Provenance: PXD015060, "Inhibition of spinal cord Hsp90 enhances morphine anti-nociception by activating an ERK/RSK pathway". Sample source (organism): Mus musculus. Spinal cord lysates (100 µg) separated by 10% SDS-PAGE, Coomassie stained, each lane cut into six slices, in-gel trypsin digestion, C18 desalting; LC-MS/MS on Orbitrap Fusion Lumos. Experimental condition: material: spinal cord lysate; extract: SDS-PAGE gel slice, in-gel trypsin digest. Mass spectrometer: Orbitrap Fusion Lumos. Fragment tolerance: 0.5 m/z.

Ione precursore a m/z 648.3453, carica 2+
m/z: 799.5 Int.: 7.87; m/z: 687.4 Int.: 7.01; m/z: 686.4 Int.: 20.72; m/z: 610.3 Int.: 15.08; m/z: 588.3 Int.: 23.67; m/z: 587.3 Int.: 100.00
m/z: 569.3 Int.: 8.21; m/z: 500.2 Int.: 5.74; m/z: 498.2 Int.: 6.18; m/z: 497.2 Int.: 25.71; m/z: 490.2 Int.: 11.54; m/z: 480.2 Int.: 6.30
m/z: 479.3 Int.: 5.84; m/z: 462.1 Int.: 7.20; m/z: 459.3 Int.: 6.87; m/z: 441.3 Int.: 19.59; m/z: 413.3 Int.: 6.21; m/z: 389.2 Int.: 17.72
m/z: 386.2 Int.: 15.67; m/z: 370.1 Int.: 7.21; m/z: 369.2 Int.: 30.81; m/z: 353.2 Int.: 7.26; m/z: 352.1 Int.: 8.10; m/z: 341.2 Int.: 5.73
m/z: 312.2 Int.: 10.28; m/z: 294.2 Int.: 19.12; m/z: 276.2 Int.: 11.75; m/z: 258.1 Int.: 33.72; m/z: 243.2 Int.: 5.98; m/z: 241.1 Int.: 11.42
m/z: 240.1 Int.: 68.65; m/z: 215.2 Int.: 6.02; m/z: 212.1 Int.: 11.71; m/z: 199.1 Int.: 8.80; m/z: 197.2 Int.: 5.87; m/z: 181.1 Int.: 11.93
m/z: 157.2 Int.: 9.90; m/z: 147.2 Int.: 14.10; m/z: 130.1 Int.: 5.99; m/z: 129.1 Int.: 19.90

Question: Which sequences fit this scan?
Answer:
1. (-17.03)-QQEQLVPTLEK (very high, 99%)

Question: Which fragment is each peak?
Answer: y1-H2O = 129.1; y1 = 147.2; a2 = 212.1; b2 = 240.1; y2-H2O = 258.1; y2 = 276.2; y5²⁺ = 294.2; a3 = 341.2; b3-NH3 = 352.1; b3 = 369.2; b3 isotope = 370.1; y3 = 389.2; b4-H2O = 479.3; b4-NH3 = 480.2; y4 = 490.2; b4 = 497.2; b4 isotope = 498.2; y5-H2O = 569.3; y5 = 587.3; y5 isotope = 588.3; b5 = 610.3; y6 = 686.4; y6 isotope = 687.4; y7 = 799.5

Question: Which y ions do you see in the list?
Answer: y1, y2, y3, y4, y5, y6 and y7.

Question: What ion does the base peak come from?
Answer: The peak at m/z 587.3 comes from y5, that is, the last 5 residues (PTLEK), charge 1+.